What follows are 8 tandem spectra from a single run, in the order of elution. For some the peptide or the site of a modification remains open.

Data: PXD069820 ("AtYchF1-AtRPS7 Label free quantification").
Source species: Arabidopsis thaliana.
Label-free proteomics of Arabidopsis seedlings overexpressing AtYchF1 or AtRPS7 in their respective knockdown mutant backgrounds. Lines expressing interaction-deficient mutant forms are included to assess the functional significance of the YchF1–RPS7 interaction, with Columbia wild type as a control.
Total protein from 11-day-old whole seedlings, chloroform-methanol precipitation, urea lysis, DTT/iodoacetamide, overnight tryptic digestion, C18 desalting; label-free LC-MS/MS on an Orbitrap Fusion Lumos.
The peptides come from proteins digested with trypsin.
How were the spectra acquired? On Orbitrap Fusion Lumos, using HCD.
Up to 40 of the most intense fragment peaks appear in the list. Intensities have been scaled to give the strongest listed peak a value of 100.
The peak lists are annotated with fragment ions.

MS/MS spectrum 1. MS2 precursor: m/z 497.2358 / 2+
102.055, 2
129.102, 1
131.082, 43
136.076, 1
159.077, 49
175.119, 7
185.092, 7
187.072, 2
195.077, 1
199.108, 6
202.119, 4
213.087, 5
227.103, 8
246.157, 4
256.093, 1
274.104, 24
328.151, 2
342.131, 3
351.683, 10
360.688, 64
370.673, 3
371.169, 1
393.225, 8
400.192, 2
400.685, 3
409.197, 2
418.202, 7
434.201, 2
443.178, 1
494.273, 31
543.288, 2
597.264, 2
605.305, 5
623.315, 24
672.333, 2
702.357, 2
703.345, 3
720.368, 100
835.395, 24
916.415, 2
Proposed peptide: no reliable match

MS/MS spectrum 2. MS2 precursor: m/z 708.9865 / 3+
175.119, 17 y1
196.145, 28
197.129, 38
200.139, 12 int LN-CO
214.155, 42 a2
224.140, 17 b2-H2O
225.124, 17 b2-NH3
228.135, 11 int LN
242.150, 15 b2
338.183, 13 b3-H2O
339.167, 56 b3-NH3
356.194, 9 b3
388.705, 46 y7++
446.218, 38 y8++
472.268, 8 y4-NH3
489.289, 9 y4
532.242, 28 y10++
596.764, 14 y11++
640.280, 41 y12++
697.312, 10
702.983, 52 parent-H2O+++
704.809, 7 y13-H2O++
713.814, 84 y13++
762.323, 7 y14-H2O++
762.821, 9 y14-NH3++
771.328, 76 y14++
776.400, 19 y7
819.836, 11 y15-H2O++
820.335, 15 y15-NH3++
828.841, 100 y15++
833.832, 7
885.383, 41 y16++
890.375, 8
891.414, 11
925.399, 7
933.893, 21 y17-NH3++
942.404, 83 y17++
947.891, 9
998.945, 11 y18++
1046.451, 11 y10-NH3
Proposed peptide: QLNLDDFSEGDDSAESARR (confidence 0.99)
Modified residues: none
Order not shown by the fragments: G10-D11, S13-E15, S16-R18

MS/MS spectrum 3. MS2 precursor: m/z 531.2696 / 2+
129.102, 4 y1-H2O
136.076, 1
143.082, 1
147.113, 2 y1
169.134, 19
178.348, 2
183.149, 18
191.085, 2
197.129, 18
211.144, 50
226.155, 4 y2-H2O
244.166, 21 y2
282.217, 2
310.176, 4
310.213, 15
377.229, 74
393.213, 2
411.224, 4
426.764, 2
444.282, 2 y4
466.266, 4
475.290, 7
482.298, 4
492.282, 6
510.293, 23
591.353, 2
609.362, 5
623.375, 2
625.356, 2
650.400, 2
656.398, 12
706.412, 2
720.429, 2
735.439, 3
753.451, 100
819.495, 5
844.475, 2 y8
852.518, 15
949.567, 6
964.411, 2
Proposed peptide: GC(cam)TGLESLPK (confidence 0.75) / another sequence or form (confidence 0.25)

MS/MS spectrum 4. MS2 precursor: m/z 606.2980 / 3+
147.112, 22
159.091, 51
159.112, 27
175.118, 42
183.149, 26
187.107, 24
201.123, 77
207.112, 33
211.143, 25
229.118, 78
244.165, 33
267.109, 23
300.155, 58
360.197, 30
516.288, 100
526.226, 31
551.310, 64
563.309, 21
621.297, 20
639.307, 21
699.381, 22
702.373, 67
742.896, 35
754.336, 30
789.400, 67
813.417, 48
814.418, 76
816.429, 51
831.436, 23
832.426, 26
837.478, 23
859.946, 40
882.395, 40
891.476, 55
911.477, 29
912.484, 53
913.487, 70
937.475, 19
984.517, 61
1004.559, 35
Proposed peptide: no peptide assigned
Several fragments fit a peptide of similar m/z: HETASIDQFSWGVANR (3+), giving y1 175.118, b2 267.109, y3 360.197, y5 516.288, b5 526.226, b6 639.307, y6 702.373, b7 754.336, y7 789.400, b8 882.395

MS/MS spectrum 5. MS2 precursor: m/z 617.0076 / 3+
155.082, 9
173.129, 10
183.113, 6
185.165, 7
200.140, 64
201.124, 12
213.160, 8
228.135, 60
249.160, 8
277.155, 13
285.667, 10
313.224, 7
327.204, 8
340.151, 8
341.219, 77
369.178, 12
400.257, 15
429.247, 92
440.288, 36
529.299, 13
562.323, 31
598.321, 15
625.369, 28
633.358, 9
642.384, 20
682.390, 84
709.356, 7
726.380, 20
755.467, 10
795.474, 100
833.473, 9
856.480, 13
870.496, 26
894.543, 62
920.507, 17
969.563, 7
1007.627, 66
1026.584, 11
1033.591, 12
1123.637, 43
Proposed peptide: no peptide assigned
Several fragments fit a peptide of similar m/z: NILVIGPVPGQK (2+), giving b2 228.135, b3 341.219, y4 429.247, b4 440.288, y6 625.369, y7 682.390, y8 795.474, y9 894.543, y10 1007.627

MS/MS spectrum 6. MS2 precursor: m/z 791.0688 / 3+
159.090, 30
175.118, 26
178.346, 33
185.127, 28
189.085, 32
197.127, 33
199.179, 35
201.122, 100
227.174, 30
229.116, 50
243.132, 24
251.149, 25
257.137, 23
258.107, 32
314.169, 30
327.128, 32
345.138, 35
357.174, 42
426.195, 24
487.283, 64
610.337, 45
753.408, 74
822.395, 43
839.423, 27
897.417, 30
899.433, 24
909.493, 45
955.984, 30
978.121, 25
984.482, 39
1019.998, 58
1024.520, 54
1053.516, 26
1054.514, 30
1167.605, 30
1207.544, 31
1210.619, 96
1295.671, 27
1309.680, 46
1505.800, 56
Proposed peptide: no confident match

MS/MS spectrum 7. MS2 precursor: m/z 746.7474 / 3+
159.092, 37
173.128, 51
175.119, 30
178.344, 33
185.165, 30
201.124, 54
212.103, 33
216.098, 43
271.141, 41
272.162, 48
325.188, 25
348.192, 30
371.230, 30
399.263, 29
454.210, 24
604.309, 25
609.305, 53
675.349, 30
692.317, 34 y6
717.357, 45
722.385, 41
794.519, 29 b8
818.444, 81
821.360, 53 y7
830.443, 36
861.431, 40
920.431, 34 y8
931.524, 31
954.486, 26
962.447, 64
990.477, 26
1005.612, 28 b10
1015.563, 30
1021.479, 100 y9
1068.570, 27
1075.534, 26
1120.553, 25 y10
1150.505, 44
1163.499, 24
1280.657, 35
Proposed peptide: VKPLLSGVPNLVTVESVDDEK (confidence 0.90)
Modified residues: none
Order not shown by the fragments: V1-V8, P9-N10, S16-K21

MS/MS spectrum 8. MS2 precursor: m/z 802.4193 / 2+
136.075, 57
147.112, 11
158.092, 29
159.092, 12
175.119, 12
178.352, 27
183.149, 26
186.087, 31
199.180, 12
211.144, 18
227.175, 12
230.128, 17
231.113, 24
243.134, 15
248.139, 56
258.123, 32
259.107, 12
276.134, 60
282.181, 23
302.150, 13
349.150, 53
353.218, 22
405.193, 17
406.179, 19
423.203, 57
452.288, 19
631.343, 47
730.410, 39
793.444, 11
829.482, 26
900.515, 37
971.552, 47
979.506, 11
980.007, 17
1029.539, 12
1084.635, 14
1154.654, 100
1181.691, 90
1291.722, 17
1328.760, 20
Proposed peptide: not identified
Several fragments fit a peptide of similar m/z: QFFPLAAVVGQEGIK (2+), giving y1 147.112, b2 276.134, b3 423.203, y6 631.343, y7 730.410, y8 829.482, y9 900.515, y10 971.552, y11 1084.635, y12 1181.691, y13 1328.760